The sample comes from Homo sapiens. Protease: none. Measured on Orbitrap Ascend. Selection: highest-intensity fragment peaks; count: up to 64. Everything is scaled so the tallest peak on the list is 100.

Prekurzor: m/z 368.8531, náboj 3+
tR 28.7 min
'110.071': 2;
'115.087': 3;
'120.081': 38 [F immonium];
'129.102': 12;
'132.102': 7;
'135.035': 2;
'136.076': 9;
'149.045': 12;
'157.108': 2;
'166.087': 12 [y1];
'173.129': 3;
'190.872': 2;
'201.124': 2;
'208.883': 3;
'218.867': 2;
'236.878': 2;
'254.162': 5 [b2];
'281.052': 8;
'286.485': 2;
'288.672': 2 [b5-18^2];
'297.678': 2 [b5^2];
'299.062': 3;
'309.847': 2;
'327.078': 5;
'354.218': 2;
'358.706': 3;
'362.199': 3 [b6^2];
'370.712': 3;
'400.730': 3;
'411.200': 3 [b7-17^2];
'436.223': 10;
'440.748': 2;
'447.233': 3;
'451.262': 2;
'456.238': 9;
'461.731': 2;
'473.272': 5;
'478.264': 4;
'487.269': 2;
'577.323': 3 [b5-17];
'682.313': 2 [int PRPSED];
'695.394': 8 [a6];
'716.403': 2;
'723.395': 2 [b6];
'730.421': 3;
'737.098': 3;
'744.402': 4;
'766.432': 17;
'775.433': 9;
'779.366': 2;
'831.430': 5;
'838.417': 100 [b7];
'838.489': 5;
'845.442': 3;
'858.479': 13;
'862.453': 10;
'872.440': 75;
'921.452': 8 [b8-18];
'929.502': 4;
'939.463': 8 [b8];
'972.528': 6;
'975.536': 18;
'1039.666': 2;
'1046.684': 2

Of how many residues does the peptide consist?
Length: 9 residues.

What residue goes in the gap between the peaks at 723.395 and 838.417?
Gap: 115.022 | Match: aspartate (D) | Residue mass: 115.027

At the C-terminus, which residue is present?
That is phenylalanine (F).

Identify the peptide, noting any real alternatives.
RPRPSEDTF
Conf.: high, 99%